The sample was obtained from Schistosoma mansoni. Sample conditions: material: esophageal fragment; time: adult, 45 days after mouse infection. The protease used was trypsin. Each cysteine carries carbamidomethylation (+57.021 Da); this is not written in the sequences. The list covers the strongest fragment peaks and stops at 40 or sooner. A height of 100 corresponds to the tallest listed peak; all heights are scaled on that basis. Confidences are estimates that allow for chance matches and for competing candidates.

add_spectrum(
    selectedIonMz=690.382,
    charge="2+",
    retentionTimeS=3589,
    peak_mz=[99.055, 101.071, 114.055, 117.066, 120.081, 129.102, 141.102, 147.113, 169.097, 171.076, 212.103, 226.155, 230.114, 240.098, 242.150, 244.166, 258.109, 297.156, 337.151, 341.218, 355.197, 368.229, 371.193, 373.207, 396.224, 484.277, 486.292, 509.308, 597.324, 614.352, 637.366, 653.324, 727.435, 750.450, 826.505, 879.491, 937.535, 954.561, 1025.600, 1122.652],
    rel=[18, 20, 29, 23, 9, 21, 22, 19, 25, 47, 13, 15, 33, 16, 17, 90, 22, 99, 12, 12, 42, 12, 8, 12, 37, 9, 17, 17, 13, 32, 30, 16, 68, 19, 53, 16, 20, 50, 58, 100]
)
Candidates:
  (+42.01)-AGSPAQVLQIEPK	0.99
PTMs: acetylation on the N-terminus
Molecular formula: C61H102N16O20
Share of listed intensity explained: 91%
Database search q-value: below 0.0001
Protein: Putative vesicle-associated membrane protein (Vamp) (G4VKP4)
Neutral mass: 1378.749 Da
Residues whose order the peaks leave open: none
Ions assigned: 101.071: immonium Q, 114.055: b1, 129.102: y1-18, 141.102: int(PA-28), 147.113: y1, 169.097: int(PA), 171.076: b2, 226.155: y2-18, 230.114: a3, 240.098: b3-18, 242.150: int(LQ), 244.166: y2, 258.109: b3, 297.156: int(PAQ), 337.151: b4-18, 341.218: int(QVL), 355.197: y3-18, 371.193: int(QIE), 373.207: y3, 396.224: int(PAQV), 484.277: int(LQIE), 486.292: y4, 509.308: int(PAQVL), 597.324: y5-17, 614.352: y5, 637.366: int(PAQVLQ), 653.324: b7, 727.435: y6, 826.505: y7, 937.535: y8-17, 954.561: y8, 1025.600: y9, 1122.652: y10